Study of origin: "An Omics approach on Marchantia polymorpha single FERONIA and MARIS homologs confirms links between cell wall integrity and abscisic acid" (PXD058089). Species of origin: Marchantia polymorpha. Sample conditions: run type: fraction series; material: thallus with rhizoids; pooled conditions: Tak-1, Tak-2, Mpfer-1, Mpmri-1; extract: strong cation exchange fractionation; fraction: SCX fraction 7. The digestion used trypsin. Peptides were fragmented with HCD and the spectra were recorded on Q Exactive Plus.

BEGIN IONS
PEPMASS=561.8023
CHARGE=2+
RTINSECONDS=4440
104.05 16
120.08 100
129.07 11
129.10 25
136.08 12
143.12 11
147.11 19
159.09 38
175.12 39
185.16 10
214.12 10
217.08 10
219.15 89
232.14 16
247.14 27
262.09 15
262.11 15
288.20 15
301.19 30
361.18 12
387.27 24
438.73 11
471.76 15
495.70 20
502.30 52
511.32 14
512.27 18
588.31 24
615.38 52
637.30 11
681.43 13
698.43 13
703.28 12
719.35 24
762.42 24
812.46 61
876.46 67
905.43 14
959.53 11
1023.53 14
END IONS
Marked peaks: Imm-M 104.05; Imm-F 120.08; y1 175.12; a2 219.15; b2 247.14; y2 288.20; b3 361.18; y3 387.27; y7++ 438.73; y4 502.30; y8++ 512.27; y5 615.38; y6 762.42; y7-CH4SO 812.46; y7 876.46; y8-CH4SO 959.53; y8 1023.53
Assignment: VFNM(+15.99)IDVLR
How sure: near certain
PTMs: oxidation on M4; Elemental formula: C50H83N13O14S; Error: -0.2 ppm; Matched intensity: 62%; Bonds covered: 8 of 8; Organism: Marchantia polymorpha; Residues the ladder does not order: none